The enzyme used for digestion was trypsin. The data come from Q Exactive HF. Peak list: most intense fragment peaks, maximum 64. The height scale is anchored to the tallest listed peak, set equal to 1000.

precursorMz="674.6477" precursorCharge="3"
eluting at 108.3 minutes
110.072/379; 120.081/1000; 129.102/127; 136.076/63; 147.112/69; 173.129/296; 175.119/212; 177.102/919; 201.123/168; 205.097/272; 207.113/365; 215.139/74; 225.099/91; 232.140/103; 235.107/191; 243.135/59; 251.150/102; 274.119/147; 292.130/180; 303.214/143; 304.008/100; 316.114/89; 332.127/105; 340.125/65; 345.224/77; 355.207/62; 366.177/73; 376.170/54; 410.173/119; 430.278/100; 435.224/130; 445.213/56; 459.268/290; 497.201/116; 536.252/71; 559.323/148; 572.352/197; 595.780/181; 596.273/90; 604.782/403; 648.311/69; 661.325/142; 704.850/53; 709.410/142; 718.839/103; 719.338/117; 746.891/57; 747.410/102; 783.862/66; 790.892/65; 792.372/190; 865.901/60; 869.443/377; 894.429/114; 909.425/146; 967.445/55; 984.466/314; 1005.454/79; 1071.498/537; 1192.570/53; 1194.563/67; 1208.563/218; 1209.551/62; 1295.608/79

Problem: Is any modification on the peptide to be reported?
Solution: Yes. Modification list: deamidation on N10 and carbamidomethylation on C11.

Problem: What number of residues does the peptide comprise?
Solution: Its length is 17 residues.

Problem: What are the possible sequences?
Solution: GFSFFDIHSN[+0.9840]C[+57.0215]HINLGR
Confidence in the match: near certain, 99%

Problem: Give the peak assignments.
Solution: 120.08 -> Imm-F, 177.10 -> a2, 1071.50 -> y9, 604.78 -> y10^2, 110.07 -> Imm-H, 869.44 -> y7, 207.11 -> internal FS-28, 984.47 -> y8, 459.27 -> y4, 205.10 -> b2, 1208.56 -> y10, 175.12 -> y1, 572.35 -> y5, 235.11 -> internal FS, 792.37 -> y13^2, 595.78 -> y10-18^2, 292.13 -> b3, 274.12 -> b3-18, 909.43 -> y15^2, 661.33 -> y11^2, 709.41 -> y6, 435.22 -> y7^2, 410.17 -> internal FFD, 719.34 -> y12^2 M+1, 497.20 -> internal SFFD, 232.14 -> y2, 718.84 -> y12^2, 251.15 -> internal IH, 225.10 -> internal HS, 596.27 -> y10-17^2, 345.22 -> y3, 366.18 -> internal DIH, 536.25 -> y9^2, 783.86 -> y13-17^2, 340.13 -> internal HSN[+0.9840], 355.21 -> y6^2, 865.90 -> y14^2, 967.45 -> y8-17